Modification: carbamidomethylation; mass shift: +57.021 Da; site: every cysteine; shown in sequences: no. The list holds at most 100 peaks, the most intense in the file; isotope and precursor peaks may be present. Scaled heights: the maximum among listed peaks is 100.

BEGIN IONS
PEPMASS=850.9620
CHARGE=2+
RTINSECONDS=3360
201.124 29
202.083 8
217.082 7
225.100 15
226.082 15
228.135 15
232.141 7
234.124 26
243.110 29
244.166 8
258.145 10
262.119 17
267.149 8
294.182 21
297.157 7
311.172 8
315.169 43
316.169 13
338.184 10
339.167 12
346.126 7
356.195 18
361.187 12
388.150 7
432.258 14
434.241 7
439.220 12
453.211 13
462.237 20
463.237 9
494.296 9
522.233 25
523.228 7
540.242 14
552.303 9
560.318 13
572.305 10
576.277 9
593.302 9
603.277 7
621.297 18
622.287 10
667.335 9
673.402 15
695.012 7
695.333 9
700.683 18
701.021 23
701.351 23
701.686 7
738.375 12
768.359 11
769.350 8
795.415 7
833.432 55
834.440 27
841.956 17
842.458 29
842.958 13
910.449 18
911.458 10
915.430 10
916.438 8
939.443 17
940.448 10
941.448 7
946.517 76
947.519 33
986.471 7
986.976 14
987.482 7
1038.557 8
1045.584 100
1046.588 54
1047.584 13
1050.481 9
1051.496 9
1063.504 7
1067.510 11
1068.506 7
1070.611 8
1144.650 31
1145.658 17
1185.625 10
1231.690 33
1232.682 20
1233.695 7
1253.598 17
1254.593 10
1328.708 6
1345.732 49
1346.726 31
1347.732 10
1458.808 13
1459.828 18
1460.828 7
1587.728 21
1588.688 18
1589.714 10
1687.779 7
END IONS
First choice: QNLNSVVICLQSLGR, 0.99
Elemental formula: C71H125N23O23S
Calculated mass: 1699.9039 Da
Precursor error: +3.2 ppm
Share of listed intensity explained: 56%
Cleavages seen: 11 of 14
Protein match: Transgelin (LOC113510625, A0A6J1WGG7)
Order not fixed by the main ion series: Q1-N2, S12-L13, G14-R15
Marked peaks:
* 1045.584 = y9
* 946.517 = y8
* 833.432 = y7
* 1046.588 = y9 isotope
* 1345.732 = y12
* 315.169 = int LNS
* 947.519 = y8 isotope
* 1231.690 = y11
* 1144.650 = y10
* 1346.726 = y12 isotope
* 243.110 = b2
* 842.458 = prec-H2O++ isotope
* 201.124 = int SL
* 834.440 = y7 isotope
* 356.195 = b3
* 841.956 = prec-H2O++
* 1145.658 = y10 isotope
* 228.135 = int NL
* 673.402 = y6
* 225.100 = b2-H2O
* 226.082 = b2-NH3
* 540.242 = b5-NH3
* 432.258 = y4
* 560.318 = y5
* 316.169 = int LNS isotope
* 1458.808 = y13
* 842.958 = prec-H2O++ 2nd isotope
* 1047.584 = y9 2nd isotope
* 453.211 = b4-NH3
* 339.167 = b3-NH3
* 738.375 = b7-NH3
* 1347.732 = y12 2nd isotope
* 338.184 = b3-H2O
* 258.145 = int SLG
* 202.083 = int NS
* 297.157 = int LNS-H2O
* 232.141 = y2
* 1328.708 = y12-NH3

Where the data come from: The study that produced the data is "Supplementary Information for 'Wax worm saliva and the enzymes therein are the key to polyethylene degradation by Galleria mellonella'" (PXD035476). Species: Galleria mellonella. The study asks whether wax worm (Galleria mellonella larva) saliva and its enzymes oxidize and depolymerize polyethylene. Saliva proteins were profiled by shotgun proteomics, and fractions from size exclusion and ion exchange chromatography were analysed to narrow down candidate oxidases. Protease for the digest: trypsin. Mass spectrometer: Q Exactive HF.